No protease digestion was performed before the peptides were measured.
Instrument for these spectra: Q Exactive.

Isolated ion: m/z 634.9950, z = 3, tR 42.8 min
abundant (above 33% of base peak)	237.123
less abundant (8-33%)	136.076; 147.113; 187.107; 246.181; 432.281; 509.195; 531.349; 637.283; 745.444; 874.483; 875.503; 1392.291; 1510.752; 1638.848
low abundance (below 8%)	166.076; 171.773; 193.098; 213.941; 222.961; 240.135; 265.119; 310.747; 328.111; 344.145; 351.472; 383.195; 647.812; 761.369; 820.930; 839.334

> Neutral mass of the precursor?
Mass (neutral) 1901.963 Da, computed as (m/z − 1.00728) × 3.

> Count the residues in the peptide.
Number of residues: 16.

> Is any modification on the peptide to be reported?
Nope.

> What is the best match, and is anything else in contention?
TYKYDTEKEDVVSVVK (99%)

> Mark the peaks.
* 136.076 = imm. Y
* 147.113 = y1
* 187.107 = internal-VS
* 237.123 = a2
* 246.181 = y2
* 265.119 = b2
* 344.145 = internal-EDV
* 432.281 = y4
* 531.349 = y5
* 637.283 = b10²⁺
* 745.444 = y7
* 874.483 = y8
* 1510.752 = y13
* 1638.848 = y14

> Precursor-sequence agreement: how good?
By calculation the m/z is 634.9947, which means an error of +0.5 ppm.

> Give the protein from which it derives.
Matrix metalloproteinase-20 (MMP20, O60882), residues 461 to 476.